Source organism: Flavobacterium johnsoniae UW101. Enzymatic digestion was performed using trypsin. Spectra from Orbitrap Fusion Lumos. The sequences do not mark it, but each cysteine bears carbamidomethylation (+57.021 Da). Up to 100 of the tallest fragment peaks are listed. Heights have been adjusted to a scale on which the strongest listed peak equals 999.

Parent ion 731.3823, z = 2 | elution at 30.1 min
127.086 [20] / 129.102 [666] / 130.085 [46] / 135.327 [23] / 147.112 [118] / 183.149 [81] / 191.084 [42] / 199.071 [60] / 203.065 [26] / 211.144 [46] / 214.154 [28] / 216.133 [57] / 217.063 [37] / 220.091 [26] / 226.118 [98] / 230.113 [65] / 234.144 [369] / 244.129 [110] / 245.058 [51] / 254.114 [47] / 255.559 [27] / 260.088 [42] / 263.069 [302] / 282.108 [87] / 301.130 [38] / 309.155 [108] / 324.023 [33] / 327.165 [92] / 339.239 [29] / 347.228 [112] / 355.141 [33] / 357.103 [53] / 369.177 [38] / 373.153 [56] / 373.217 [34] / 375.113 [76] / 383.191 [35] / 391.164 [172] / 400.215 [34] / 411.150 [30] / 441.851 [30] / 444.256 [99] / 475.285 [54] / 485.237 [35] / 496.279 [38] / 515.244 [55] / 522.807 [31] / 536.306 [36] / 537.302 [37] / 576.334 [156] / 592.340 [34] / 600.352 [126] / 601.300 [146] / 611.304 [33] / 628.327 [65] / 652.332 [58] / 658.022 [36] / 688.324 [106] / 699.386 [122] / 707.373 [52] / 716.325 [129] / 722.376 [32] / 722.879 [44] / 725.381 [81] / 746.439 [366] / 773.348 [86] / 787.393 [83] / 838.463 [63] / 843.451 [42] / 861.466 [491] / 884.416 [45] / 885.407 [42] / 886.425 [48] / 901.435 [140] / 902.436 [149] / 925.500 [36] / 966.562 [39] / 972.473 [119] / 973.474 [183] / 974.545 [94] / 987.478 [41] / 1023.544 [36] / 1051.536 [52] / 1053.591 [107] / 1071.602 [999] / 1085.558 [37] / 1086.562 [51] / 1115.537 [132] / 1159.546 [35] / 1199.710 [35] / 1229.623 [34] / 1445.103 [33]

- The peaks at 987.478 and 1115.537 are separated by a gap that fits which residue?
  The distance between the peaks is 128.059, which fits the residue mass of glutamine (Q), 128.059.

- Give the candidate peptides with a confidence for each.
    M(ox)DKPIN(deam)GITQISK (high, 99%)

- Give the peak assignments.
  {"y_1-H2O": 129.102, "y_1-NH3": 130.085, "y_1": 147.112, "int(PI-CO)": 183.149, "b_2-CH4SO": 199.071, "int(PI)": 211.144, "y_2-H2O": 216.133, "int(TQ)": 230.113, "y_2": 234.144, "int(DK)": 244.129, "b_2-H2O": 245.058, "b_2": 263.069, "b_3-CH4SO": 327.165, "int(KPI)": 339.239, "y_3": 347.228, "b_3-H2O": 373.153, "int(PIN(deam)G)": 383.191, "b_3": 391.164, "int(GITQ)": 400.215, "y_4": 475.285, "b_9-H2O++": 485.237, "int(PIN(deam)GI)": 496.279, "y_10++": 536.306, "b_5-CH4SO": 537.302, "y_5": 576.334, "y_11++": 600.352, "b_5": 601.300, "b_6-CH4SO": 652.332, "p-CH4SO++": 699.386, "b_6": 716.325, "p-H2O++": 722.376, "p-H2O++ iso1": 722.879, "y_7": 746.439, "b_7": 773.348, "y_8-H2O": 843.451, "y_8": 861.466, "b_8": 886.425, "y_9": 974.545, "b_9": 987.478, "b_10-CH4SO": 1051.536, "y_10-H2O": 1053.591, "y_10": 1071.602, "b_10": 1115.537}

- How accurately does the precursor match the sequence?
  Referenced to the computed m/z of 731.3845, the error is -3.0 ppm.

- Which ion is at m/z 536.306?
  The identity of the m/z 536.306 peak is y_10++: the last 10 residues (PINGITQISK), charge 2+.

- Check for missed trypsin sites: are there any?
  None present.

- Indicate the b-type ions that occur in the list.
  b2, b3, b5, b6, b7, b8, b9 and b10.